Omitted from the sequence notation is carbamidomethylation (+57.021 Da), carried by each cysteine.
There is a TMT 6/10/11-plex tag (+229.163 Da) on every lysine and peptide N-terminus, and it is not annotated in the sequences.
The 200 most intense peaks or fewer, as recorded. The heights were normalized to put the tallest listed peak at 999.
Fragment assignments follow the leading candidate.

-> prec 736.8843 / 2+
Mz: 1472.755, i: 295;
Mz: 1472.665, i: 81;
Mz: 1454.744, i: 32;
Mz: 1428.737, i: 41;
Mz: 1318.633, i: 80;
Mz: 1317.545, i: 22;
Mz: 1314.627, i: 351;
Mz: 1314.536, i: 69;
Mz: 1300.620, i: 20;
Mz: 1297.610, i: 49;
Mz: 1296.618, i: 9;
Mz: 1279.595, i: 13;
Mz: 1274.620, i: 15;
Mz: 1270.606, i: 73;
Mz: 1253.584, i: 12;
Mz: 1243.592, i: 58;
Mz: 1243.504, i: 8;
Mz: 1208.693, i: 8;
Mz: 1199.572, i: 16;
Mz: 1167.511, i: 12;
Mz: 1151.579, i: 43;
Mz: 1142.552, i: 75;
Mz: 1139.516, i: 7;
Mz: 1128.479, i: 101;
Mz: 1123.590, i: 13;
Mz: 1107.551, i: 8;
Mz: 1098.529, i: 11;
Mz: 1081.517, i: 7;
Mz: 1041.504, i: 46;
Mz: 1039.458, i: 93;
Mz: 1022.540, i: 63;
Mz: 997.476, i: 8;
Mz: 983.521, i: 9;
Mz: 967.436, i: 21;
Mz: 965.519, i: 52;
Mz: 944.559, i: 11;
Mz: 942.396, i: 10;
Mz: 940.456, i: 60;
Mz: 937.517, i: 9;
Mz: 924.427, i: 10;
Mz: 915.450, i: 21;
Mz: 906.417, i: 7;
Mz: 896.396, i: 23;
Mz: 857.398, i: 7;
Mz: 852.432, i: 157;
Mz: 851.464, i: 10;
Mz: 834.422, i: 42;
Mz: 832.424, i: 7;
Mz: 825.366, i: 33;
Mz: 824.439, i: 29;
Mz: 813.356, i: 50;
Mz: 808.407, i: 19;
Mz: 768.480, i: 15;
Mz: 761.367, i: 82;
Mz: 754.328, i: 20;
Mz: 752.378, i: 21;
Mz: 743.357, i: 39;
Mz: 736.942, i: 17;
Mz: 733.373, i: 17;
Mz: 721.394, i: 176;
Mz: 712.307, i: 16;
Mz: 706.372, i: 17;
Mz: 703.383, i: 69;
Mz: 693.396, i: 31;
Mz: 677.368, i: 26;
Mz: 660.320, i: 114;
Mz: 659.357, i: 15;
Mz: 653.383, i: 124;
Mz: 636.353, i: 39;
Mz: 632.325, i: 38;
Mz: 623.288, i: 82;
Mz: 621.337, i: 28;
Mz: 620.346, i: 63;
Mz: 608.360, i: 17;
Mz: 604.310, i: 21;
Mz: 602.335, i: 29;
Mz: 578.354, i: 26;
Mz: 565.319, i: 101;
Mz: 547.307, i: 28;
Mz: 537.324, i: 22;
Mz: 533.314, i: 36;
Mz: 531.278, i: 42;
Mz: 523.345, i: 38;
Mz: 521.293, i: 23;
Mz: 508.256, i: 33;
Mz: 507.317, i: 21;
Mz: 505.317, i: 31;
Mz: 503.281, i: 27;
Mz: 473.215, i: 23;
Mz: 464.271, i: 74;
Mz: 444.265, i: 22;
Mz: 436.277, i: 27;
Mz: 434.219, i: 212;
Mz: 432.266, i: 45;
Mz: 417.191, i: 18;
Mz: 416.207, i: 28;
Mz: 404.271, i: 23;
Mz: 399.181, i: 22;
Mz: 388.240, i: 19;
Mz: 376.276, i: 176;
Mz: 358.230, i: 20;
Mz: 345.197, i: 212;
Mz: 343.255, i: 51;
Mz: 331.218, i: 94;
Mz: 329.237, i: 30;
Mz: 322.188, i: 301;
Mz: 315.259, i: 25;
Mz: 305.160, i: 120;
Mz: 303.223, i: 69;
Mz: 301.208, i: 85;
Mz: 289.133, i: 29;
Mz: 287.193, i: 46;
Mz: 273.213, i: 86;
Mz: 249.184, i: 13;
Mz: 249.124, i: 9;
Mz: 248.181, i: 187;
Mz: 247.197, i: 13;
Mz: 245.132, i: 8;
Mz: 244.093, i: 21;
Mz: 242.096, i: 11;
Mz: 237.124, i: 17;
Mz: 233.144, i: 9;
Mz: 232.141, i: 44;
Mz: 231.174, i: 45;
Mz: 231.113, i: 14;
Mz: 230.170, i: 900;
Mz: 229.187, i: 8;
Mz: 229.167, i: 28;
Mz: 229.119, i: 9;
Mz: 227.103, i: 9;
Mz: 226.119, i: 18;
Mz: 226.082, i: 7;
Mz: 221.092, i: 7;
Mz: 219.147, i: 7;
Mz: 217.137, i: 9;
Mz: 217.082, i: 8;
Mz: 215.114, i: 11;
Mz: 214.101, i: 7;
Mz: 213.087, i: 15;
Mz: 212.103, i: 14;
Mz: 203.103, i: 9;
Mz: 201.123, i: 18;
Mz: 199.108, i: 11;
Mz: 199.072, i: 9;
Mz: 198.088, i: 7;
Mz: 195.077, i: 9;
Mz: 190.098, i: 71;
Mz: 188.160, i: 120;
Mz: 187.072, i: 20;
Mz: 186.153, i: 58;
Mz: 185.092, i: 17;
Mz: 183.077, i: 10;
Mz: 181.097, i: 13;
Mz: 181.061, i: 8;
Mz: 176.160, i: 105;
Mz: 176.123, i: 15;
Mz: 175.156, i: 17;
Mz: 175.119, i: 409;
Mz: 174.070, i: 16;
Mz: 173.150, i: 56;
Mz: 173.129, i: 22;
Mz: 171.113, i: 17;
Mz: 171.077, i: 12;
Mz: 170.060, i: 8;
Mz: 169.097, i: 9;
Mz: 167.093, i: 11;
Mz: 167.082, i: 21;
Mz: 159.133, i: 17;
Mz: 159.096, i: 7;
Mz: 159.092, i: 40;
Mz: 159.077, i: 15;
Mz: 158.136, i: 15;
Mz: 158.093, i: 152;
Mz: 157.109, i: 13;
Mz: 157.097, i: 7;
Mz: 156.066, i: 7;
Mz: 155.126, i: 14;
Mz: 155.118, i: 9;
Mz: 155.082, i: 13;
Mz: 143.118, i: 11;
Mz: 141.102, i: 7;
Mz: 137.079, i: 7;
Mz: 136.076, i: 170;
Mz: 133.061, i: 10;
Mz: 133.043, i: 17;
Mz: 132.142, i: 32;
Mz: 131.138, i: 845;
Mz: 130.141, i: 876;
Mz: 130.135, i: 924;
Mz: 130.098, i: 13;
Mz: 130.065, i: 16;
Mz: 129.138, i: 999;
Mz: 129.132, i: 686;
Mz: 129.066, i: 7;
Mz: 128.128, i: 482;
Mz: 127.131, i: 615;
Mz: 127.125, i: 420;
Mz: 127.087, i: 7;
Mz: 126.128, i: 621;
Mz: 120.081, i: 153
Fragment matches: 175.119 [y(1) +R] | 322.188 [y(2) +F] | 508.256 [y(4) +GE] | 621.337 [y(5) +L] | 752.378 [y(6) +M] | 940.456 [y(8) +ST] | 1041.504 [y(9) +T] | 1142.552 [y(10) +T] | 331.218 [b(1) +T] | 432.266 [b(2) +T] | 533.314 [b(3) +T] | 620.346 [b(4) +S] | 721.394 [b(5) +T] | 852.432 [b(6) +M] | 965.519 [b(7) +L] | 1022.540 [b(8) +G] | 1151.579 [b(9) +E] | 157.109 [y(1)-18] | 158.093 [y(1)-17] | 305.160 [y(2)-17] | 604.310 [y(5)-17] | 602.335 [b(4)-18] | 703.383 [b(5)-18] | 834.422 [b(6)-18] | 303.223 [a(1)] | 404.271 [a(2)] | 505.317 [a(3)] | 693.396 [a(5)] | 824.439 [a(6)] | 1123.590 [a(9)] | 1472.755 [precursor] | 120.081 [F immonium] | 230.170 [cleaved tag] | 126.128 [reporter] | 127.125 [reporter] | 127.131 [reporter] | 128.128 [reporter] | 129.132 [reporter] | 129.138 [reporter] | 130.135 [reporter] | 130.141 [reporter] | 131.138 [reporter] | 132.142 [reporter isotope] | 176.123 [y(1) isotope] | 231.174 [cleaved tag isotope]
Top candidate: TTTSTMLGEFR [secure]
Modifications: only the fixed ones; Formula: C60[13C]4H106N15[15N]O21S; Backbone bonds with an ion: 10 of 10; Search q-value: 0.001; Residues the ladder does not order: none

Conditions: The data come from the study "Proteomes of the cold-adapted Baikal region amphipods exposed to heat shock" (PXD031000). Protein cleavage by trypsin. Instrument: Q Exactive. Peaks come from MaxQuant's processed lists, in which most multiply charged fragments are given as 1+.